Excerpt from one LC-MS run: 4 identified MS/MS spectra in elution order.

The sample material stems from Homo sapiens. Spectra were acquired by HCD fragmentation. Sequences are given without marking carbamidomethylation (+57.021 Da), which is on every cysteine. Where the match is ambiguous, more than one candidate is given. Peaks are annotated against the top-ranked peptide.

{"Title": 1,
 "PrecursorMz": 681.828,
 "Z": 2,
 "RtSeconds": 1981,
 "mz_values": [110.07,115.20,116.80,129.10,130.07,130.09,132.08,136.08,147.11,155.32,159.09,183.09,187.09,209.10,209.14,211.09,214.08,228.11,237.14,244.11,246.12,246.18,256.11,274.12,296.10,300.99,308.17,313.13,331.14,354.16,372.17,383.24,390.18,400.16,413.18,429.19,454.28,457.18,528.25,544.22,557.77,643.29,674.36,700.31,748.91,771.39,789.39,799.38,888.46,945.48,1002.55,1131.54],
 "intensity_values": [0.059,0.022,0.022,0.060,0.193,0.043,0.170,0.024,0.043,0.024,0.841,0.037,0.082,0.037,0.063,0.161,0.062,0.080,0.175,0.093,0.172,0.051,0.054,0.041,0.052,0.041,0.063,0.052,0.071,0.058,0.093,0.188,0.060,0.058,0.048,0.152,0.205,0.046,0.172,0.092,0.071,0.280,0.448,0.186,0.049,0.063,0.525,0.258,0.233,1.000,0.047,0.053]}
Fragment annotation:
y1: 147.11
y2: 246.18
y3: 383.24
y4: 454.28
y6: 674.36
y7: 789.39
y8: 888.46
y9: 945.48
y1-H2O: 129.10
y1-NH3: 130.09
y7-H2O: 771.39
y10-NH3++: 557.77
b3-H2O: 214.08
b4-H2O: 400.16
b5-H2O: 457.18
int. AH: 209.10
int. HV-CO: 209.14
int. HV: 237.14
int. WG: 244.11
int. SW-CO: 246.12
int. SW-H2O: 256.11
int. SW: 274.12
int. AHV: 308.17
int. SWG-H2O: 313.13
int. SWG: 331.14
int. YAH: 372.17
int. GYAH: 429.19
immonium H: 110.07
immonium Y: 136.08
immonium W: 159.09
Putative peptide: GSSWGVDGYAHVK, 99%
Formula: C61H87N17O19
Theoretical neutral mass: 1361.6364 Da
Matched intensity: 70%
Bonds covered: 8 of 12
Protein's organism: Homo sapiens

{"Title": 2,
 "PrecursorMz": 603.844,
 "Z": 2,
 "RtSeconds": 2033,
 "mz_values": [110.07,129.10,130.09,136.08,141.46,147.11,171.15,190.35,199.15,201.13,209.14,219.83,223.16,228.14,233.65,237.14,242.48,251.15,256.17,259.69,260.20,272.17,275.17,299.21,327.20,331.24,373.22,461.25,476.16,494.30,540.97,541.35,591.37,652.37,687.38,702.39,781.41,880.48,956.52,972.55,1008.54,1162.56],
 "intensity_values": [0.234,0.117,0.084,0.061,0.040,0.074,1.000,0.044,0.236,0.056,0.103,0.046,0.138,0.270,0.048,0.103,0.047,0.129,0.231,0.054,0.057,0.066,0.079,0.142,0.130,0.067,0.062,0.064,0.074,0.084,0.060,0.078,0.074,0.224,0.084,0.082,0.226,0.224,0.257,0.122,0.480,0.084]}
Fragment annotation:
y1: 147.11
y2: 260.20
y3: 331.24
y4: 494.30
y6: 652.37
y7: 781.41
y8: 880.48
y10: 1008.54
b2: 199.15
b3: 256.17
b4: 327.20
y1-H2O: 129.10
y1-NH3: 130.09
a2: 171.15
a4: 299.21
int. VGA: 228.14
immonium Y: 136.08
Putative peptide: VVGAVESAYAIK, 99%
Formula: C55H91N13O17
Theoretical neutral mass: 1205.6656 Da
Matched intensity: 62%
Bonds covered: 9 of 11
Protein's organism: Homo sapiens

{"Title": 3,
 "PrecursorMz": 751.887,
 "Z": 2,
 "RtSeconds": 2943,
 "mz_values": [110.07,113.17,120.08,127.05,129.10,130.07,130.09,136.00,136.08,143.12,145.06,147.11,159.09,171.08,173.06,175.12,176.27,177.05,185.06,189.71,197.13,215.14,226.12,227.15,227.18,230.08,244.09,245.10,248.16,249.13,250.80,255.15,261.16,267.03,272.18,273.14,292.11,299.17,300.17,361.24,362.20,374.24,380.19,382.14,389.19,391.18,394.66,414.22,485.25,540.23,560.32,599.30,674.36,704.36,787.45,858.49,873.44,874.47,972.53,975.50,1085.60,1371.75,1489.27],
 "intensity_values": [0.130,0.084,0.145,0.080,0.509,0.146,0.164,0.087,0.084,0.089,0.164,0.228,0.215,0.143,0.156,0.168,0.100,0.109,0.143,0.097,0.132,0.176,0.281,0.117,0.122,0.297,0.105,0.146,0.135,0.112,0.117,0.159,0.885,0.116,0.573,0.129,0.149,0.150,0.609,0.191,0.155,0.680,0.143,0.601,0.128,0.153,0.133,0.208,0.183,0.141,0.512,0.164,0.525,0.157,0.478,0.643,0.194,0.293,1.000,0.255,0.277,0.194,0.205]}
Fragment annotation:
y1: 147.11
y2: 261.16
y3: 374.24
y4: 560.32
y5: 674.36
y6: 787.45
y7: 858.49
y8: 972.53
y9: 1085.60
b2: 173.06
b3: 230.08
y1-H2O: 129.10
y1-NH3: 130.09
a2: 145.06
int. TL-H2O: 197.13
int. TL: 215.14
int. WL-CO: 272.18
int. LNA: 299.17
int. WL: 300.17
int. LNW: 414.22
immonium W: 159.09
Putative peptide: N(+0.98)GGSTLNALNWLNK, 99%
Formula: C65H103N19O22
Theoretical neutral mass: 1501.7525 Da
Matched intensity: 57%
Bonds covered: 11 of 13
Protein's organism: Homo sapiens

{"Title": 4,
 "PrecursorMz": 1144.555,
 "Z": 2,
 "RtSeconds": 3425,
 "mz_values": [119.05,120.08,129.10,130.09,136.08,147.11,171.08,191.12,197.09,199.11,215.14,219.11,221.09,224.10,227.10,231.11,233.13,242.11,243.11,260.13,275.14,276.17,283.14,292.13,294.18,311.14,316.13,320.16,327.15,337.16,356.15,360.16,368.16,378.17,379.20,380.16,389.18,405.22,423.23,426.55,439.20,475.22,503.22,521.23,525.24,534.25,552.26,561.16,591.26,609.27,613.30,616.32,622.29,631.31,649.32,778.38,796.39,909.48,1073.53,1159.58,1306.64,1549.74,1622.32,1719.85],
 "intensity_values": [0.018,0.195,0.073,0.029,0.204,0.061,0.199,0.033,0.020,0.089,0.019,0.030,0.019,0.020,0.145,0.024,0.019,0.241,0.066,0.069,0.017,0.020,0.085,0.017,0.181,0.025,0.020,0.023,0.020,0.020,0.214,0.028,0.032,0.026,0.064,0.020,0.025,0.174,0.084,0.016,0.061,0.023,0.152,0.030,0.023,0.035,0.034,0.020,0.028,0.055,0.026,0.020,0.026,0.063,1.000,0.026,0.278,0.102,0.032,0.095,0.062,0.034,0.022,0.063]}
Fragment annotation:
y1: 147.11
y2: 294.18
y3: 423.23
y5: 649.32
y6: 796.39
y7: 909.48
y9: 1159.58
y10: 1306.64
b3: 260.13
y1-H2O: 129.10
y1-NH3: 130.09
y2-H2O: 276.17
y3-H2O: 405.22
y4-H2O: 534.25
y5-H2O: 631.31
y6-H2O: 778.38
b2-H2O: 171.08
b3-H2O: 242.11
b4-H2O: 389.18
b6-H2O: 609.27
int. AF-CO: 191.12
int. PE-CO: 199.11
int. AF: 219.11
int. YG: 221.09
int. PE: 227.10
int. NQ: 243.11
int. FY-CO: 283.14
int. FY: 311.14
int. TAF: 320.16
int. PEE: 356.15
int. FYG: 368.16
int. AFYG: 439.20
int. FPEE: 503.22
immonium F: 120.08
immonium Y: 136.08
Putative peptide: STAFYGINQFSYLFPEEFK, 99%
Formula: C111H150N22O31
Theoretical neutral mass: 2287.0837 Da
Matched intensity: 85%
Bonds covered: 9 of 18
Protein's organism: Homo sapiens